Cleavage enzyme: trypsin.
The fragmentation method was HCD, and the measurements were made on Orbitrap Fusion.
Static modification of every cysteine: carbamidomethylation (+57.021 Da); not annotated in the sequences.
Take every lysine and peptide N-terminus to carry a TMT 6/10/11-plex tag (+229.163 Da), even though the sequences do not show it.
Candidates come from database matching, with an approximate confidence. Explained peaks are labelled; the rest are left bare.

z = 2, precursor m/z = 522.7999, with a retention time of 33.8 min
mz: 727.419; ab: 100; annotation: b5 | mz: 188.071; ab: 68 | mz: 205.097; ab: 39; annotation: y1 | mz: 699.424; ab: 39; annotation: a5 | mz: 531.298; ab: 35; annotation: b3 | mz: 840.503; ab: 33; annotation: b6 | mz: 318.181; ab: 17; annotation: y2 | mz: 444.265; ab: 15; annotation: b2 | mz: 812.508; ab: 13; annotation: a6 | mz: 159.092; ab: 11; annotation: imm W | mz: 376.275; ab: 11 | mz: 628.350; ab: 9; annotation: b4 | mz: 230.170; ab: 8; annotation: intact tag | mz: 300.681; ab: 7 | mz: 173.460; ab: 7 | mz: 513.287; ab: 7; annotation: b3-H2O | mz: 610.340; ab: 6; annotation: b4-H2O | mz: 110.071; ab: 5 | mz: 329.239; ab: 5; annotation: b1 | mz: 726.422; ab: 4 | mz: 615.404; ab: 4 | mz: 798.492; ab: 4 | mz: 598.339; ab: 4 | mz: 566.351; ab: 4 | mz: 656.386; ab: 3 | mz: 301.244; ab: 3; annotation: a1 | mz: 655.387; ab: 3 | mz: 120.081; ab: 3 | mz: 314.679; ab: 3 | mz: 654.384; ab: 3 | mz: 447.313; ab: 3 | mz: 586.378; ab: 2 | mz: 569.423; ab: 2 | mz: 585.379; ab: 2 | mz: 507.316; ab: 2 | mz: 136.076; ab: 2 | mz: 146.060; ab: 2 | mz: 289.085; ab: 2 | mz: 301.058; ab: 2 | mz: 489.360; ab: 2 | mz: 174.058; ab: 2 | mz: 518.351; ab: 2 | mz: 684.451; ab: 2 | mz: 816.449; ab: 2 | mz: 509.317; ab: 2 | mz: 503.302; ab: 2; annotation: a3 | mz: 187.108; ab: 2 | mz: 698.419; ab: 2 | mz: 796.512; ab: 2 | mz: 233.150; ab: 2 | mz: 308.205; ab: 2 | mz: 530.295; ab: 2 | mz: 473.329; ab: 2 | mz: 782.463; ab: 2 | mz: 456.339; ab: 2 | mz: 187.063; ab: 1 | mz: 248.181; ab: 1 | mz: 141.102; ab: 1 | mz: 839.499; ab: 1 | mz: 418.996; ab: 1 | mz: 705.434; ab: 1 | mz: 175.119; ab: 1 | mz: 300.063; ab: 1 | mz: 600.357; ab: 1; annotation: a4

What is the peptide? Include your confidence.
VDSPVLW (confident, 99%)

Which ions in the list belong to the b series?
b1, b2, b3, b4, b5 and b6.

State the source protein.
Oxysterol-binding protein-related protein 6 (OSBPL6, Q9BZF3), residues 928 to 934.